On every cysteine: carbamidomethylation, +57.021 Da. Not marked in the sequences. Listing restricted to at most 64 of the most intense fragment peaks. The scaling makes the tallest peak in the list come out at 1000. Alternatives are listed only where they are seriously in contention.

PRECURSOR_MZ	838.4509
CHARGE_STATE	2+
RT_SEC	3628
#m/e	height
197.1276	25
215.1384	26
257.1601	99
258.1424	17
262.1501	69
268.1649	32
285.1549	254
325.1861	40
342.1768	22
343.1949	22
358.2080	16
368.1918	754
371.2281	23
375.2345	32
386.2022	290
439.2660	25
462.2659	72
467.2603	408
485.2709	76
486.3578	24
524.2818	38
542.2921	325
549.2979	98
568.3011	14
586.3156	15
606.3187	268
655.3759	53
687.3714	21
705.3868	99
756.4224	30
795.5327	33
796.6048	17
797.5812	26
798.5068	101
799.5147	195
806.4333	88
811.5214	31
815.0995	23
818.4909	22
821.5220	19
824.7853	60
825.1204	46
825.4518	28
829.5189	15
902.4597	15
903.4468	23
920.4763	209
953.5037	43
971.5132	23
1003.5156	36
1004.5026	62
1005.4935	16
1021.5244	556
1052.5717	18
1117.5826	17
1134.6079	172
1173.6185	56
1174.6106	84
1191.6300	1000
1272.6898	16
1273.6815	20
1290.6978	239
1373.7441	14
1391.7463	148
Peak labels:
* 262.1501 = y2
* 375.2345 = y3
* 462.2659 = y4
* 549.2979 = y5
* 606.3187 = y6
* 705.3868 = y7
* 806.4333 = y8
* 920.4763 = y9
* 1021.5244 = y10
* 1134.6079 = y11
* 1191.6300 = y12
* 1290.6978 = y13
* 1391.7463 = y14
* 285.1549 = b3
* 386.2022 = b4
* 485.2709 = b5
* 542.2921 = b6
* 655.3759 = b7
* 756.4224 = b8
* 971.5132 = b10
* 358.2080 = y3-NH3
* 687.3714 = y7-H2O
* 902.4597 = y9-H2O
* 903.4468 = y9-NH3
* 1003.5156 = y10-H2O
* 1004.5026 = y10-NH3
* 1117.5826 = y11-NH3
* 1173.6185 = y12-H2O
* 1174.6106 = y12-NH3
* 1272.6898 = y13-H2O
* 1273.6815 = y13-NH3
* 1373.7441 = y14-H2O
* 368.1918 = b4-H2O
* 467.2603 = b5-H2O
* 524.2818 = b6-H2O
* 953.5037 = b10-H2O
* 1052.5717 = b11-H2O
* 257.1601 = a3
* 197.1276 = int. LT-H2O
* 215.1384 = int. LT
* 258.1424 = int. TVG
* 371.2281 = int. LTVG
Top hit: (carb)-GALTVGITNTVGSSISR [near certain]
Mods: carbamylation on the N-terminus | Theoretical neutral mass: 1674.8901 Da | Share of listed intensity explained: 88% | Bond coverage: 13 of 16 | Stretches of unproven order: G1-L3, S16-R17

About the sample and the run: This one is from Homo sapiens. The sample: strain: BT-474; material: cultured breast cancer cells; extract: full proteome, hydrophilic strong anion exchange fractionation; fraction: 1. For digestion, trypsin was used. The method of fragmentation was HCD.